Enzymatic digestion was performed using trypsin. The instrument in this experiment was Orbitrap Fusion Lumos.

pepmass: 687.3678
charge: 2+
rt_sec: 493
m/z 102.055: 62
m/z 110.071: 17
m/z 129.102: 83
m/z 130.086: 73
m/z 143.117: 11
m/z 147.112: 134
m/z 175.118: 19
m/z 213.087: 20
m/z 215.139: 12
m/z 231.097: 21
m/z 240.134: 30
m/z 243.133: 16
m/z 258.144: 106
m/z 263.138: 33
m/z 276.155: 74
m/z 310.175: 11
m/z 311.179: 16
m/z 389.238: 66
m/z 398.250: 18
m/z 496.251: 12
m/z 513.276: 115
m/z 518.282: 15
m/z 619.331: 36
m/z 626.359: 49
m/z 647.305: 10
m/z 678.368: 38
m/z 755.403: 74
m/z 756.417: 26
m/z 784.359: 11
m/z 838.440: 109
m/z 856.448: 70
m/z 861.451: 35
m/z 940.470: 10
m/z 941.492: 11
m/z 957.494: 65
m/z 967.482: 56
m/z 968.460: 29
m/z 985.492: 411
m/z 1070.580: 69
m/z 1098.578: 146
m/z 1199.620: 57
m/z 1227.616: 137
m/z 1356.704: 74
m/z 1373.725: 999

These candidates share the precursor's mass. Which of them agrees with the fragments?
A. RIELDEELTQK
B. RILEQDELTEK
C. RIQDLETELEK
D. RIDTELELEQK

C: RIQDLETELEK. In terms of matched b and y ions, the counts are 2 for A, 6 for B, 14 for C and 2 for D.

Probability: 99%
Labelled peaks:
m/z 102.055: E immonium
m/z 129.102: y_1-H2O
m/z 130.086: y_1-NH3
m/z 147.112: y_1
m/z 213.087: internal-ET-H2O
m/z 215.139: internal-LE-CO
m/z 231.097: internal-ET
m/z 243.133: internal-LE
m/z 258.144: y_2-H2O
m/z 276.155: y_2
m/z 389.238: y_3
m/z 398.250: b_3
m/z 496.251: b_4-NH3
m/z 513.276: b_4
m/z 518.282: y_4
m/z 619.331: y_5
m/z 626.359: b_5
m/z 755.403: b_6
m/z 838.440: b_7-H2O
m/z 856.448: b_7
m/z 861.451: y_7
m/z 957.494: a_8
m/z 967.482: b_8-H2O
m/z 968.460: b_8-NH3
m/z 985.492: b_8
m/z 1070.580: a_9
m/z 1098.578: b_9
m/z 1199.620: y_10-H2O
m/z 1227.616: b_10
m/z 1373.725: parent